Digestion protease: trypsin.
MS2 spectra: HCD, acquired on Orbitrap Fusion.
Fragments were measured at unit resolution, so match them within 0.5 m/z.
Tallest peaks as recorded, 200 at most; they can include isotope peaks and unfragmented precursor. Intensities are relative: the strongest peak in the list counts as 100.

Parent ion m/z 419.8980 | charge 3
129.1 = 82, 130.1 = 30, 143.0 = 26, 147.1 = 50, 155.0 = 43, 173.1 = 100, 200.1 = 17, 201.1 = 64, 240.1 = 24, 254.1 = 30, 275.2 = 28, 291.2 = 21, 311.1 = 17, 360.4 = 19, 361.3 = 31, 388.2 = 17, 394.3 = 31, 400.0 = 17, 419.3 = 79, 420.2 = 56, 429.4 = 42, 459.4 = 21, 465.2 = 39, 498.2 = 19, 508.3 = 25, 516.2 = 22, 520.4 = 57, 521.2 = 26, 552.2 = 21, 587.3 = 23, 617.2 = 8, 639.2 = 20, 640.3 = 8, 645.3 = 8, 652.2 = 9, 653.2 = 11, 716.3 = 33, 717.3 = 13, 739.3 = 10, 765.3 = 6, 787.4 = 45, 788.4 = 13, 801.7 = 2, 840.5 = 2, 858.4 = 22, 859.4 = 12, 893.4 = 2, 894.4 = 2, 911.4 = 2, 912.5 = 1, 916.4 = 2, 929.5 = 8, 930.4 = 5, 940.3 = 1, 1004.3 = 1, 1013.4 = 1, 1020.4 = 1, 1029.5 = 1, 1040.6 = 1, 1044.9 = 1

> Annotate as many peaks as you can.
147.1 → y1
275.2 → y2
388.2 → y3
459.4 → y4
587.3 → y5
716.3 → y6
787.4 → y7
394.3 → y7^2
858.4 → y8
429.4 → y8^2
929.5 → y9
465.2 → y9^2
201.1 → b2
129.1 → y1-H2O
311.1 → b3-H2O
653.2 → b7-H2O
173.1 → a2
400.0 → b4 or b8^2
717.3 → y6+i
788.4 → y7+i
859.4 → y8+i
930.4 → y9+i

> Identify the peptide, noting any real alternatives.
AEQAAAEQALKK (prob. 0.99)

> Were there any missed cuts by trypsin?
Count: 1. Location: after K11.

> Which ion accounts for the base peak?
The peak at m/z 173.1 is a2: the first 2 residues (AE), charge 1+, minus CO.

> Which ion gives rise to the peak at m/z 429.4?
The signal at m/z 429.4 is annotated y8^2: the last 8 residues (AAEQALKK), charge 2+.

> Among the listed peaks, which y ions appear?
y1, y2, y3, y4, y5, y6, y7, y8 and y9.